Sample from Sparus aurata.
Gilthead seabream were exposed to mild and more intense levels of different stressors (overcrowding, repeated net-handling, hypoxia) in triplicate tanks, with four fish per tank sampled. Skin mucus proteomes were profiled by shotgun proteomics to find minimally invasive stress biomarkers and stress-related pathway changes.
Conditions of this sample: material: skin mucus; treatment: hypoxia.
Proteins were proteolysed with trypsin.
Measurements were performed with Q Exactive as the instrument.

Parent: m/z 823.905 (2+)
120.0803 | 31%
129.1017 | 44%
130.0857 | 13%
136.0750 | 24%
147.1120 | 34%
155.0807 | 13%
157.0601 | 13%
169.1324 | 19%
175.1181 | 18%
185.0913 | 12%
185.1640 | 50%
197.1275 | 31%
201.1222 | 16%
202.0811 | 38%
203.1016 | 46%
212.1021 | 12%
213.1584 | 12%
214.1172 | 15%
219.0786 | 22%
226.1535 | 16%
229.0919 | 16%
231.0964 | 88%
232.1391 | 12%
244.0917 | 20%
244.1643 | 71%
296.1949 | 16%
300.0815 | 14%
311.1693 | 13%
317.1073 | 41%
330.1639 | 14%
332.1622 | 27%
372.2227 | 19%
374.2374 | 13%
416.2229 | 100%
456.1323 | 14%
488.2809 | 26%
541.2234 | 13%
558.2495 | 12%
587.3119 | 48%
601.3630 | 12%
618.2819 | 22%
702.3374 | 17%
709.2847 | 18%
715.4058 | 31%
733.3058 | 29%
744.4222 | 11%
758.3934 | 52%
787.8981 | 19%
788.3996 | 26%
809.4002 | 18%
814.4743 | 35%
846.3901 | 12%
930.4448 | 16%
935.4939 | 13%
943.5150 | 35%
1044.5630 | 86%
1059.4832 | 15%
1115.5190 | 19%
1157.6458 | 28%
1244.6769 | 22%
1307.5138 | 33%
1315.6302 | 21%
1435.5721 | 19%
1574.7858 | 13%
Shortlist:
* M[Oxidation]AISINQDPMGIQGR (probable)
Intensity explained: 11%
Protein's organism: Sparus aurata
Annotated peaks:
155.0807	b2-CH4SO
175.1181	y1
219.0786	b2
232.1391	y2
332.1622	b3
758.3934	y7
1115.5190	y10
1315.6302	y12